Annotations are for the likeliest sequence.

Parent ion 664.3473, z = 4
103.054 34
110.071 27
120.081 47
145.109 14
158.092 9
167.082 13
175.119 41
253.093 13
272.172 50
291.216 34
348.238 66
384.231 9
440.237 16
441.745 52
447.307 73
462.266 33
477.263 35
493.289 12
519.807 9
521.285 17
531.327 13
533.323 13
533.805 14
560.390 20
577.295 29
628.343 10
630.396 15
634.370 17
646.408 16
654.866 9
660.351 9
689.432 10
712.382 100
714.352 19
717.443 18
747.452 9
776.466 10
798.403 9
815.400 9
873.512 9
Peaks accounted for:
175.119: y1 +R
462.266: y4 +SSI
577.295: y5 +D
714.352: y6 +H
815.400: y7 +T
521.285: y9^2 +IL
158.092: y1-17
798.403: b11-18^2
110.071: imm H
145.109: intact tag
Best match: (+144.10)-MLEEIMK(+144.10)YEASILTHDSSIR
Confidence in the match: very likely, 90%
PTMs: an iTRAQ 4-plex tag on the N-terminus and an iTRAQ 4-plex tag on K7 | Formula: C110[13C]6H192N28[15N]2O36S2 | Theoretical neutral mass: 2653.3699 Da | Precursor error: -3.7 ppm | Explained intensity: 22% | Source protein: Fibrinogen gamma chain (FGG, P02679) | Residues: 115-134 | Stretches of unproven order: M1-S11, S17-I19

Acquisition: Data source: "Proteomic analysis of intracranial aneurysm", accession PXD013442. The sample was obtained from Homo sapiens. Experimental condition: material: brain vessel tissue; groups in itraq mix: control and three intracranial aneurysm subgroups (pooled). The digesting enzyme was trypsin. MS/MS on LTQ Orbitrap, fragmentation by HCD.